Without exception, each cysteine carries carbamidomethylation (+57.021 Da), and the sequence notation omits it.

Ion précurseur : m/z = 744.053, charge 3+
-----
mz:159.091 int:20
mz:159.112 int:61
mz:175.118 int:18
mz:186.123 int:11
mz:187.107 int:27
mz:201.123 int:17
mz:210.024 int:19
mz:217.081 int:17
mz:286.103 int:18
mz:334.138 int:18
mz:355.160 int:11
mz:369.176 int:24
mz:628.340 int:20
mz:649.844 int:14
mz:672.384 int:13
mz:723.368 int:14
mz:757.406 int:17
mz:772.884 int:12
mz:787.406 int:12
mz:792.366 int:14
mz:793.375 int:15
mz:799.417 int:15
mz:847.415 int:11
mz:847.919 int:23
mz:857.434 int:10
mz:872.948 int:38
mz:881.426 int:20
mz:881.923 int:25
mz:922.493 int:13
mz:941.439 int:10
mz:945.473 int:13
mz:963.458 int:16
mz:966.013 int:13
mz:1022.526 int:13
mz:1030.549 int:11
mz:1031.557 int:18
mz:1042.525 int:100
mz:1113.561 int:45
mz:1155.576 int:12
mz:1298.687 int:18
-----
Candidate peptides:
- ADLSVFDALGKAPSADNVNVAR [0.99]
Cleavages seen: 10 of 21
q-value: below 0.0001
Taxon: Drosophila melanogaster
Assignments:
  1042.525 y10
  159.112 internal-SV-CO
  1113.561 y11
  872.948 y17^2
  187.107 internal-SV
  369.176 b4-H2O
  1298.687 y13
  334.138 internal-FDA
  175.118 y1
  201.123 internal-LS
  799.417 y16^2
  649.844 y13^2
  945.473 y9
  922.493 y18^2
  672.384 y6
  787.406 y7
  186.123 internal-GK

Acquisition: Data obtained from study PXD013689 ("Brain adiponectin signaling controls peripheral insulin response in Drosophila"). Organism(s): Drosophila melanogaster. Conditions of this sample: material: whole larvae lysate; extract: anti-Myc immunoprecipitation. Digestion of the proteins employed trypsin. Spectra were acquired on Q Exactive.